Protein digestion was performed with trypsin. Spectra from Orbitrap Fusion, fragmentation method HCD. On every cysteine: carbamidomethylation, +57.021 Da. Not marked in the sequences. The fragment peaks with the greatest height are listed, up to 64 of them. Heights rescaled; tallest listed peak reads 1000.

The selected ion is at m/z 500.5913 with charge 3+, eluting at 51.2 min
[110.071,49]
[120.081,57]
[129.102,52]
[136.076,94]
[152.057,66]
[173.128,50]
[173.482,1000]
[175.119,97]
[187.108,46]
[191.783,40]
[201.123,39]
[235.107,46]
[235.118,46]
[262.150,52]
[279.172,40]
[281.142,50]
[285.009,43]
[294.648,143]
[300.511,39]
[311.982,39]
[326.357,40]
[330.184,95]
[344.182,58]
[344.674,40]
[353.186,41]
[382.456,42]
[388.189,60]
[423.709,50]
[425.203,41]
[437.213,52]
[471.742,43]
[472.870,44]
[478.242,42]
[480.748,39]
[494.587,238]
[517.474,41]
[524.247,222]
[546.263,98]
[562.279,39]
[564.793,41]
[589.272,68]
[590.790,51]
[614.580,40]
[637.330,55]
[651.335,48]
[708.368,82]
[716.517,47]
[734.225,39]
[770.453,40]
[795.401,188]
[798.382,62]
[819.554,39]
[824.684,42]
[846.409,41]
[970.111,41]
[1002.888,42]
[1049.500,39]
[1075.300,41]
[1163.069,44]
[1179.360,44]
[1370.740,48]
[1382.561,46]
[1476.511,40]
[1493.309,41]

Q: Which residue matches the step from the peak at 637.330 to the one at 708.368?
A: The spacing of 71.038 matches alanine (A), whose residue mass is 71.037.

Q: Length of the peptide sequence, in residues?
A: The peptide has 13 residues.

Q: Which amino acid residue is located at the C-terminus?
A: It is arginine (R).

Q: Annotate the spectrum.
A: 110.07 Imm-H, 120.08 Imm-F, 175.12 y1, 294.65 b5-H2O^2, 344.18 b6-H2O^2, 344.67 b6-NH3^2, 353.19 b6^2, 388.19 b7-NH3^2, 423.71 b8-NH3^2, 437.21 y3, 478.24 internal DKPH, 494.59 precursor-H2O^3, 524.25 y4, 564.79 y10^2, 589.27 b5-NH3, 637.33 y5, 708.37 y6, 795.40 y7, 846.41 b8-NH3

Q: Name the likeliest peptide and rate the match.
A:
#1 QDKPHVSAISFDR [0.99]

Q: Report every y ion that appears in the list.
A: y1, y3, y4, y5, y6, y7 and y10.

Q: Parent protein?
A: Ammonium transporter (CHLRE_06g293051v5, A0A2K3DQF8), residues 474 to 486.

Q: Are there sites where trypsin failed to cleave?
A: No missed cleavages.

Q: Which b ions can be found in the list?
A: b6.